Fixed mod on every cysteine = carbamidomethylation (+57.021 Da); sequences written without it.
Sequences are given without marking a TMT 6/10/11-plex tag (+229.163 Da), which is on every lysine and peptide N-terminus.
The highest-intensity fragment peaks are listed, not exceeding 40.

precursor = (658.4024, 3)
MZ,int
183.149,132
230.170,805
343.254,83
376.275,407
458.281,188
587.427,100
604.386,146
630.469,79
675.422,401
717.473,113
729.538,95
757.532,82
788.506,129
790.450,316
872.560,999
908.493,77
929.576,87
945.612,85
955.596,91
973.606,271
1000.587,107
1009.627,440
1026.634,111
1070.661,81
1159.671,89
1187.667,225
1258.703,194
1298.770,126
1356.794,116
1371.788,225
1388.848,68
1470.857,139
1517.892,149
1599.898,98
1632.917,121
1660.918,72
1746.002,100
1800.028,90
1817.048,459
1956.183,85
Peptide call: KAVDTPIDGIEK
Confidence: very high
Mods: only the fixed ones; Explained intensity: 52%; Bonds covered: 8 of 11; Order not fixed by the main ion series: A2-V3, G9-E11
Ion assignments: 872.56: b_4; 230.17: whole tag; 376.28: y_1; 675.42: y_4; 790.45: y_5; 973.61: b_5; 1298.77: b_8; 1000.59: y_7; 587.43: b_1; 729.54: a_3; 955.60: b_5-H2O; 945.61: a_5; 757.53: b_3; 1070.66: b_6; 630.47: a_2

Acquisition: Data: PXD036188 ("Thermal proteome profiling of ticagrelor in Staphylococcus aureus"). The sample is from Staphylococcus aureus. The sample: tmt mix: ticagrelor doses and temperatures (2D thermal proteome profiling). The peptides result from digestion with trypsin. What were the spectra measured on? Q Exactive.